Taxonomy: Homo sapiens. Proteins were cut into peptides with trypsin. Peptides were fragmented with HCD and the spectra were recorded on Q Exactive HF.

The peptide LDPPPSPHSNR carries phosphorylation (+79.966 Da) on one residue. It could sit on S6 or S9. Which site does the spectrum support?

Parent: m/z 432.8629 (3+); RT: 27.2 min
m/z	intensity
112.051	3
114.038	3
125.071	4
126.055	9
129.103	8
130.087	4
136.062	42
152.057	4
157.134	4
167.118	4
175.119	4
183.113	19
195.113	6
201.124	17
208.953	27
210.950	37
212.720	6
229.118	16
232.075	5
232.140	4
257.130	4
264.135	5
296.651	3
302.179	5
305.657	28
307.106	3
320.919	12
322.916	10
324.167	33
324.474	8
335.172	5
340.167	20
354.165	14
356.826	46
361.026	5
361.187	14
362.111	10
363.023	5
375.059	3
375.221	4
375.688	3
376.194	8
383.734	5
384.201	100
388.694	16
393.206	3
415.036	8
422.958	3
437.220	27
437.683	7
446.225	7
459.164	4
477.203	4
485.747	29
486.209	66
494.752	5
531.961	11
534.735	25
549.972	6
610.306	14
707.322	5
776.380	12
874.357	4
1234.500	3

Compatible with y5++ at 305.657, y3 at 376.194 and y5 at 610.306: S6. Not compatible: S9. The modified site is S6, giving LDPPPS[+79.9663]PHSNR.

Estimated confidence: 0.99
Explained peaks: 175.119 = y1 | 376.194 = y3 | 257.130 = y4++ | 610.306 = y5 | 305.657 = y5++ | 874.357 = y7 | 437.683 = y7++ | 486.209 = y8++ | 324.474 = y8+++ | 534.735 = y9++ | 356.826 = y9+++ | 229.118 = b2 | 296.651 = y5-H2O++ | 340.167 = y6-H3PO4++ | 776.380 = y7-H3PO4 | 388.694 = y7-H3PO4++ | 437.220 = y8-H3PO4++ | 477.203 = y8-H2O++ | 485.747 = y9-H3PO4++ | 201.124 = a2 | 362.111 = internal PPS[+79.9663] | 459.164 = internal PPPS[+79.9663]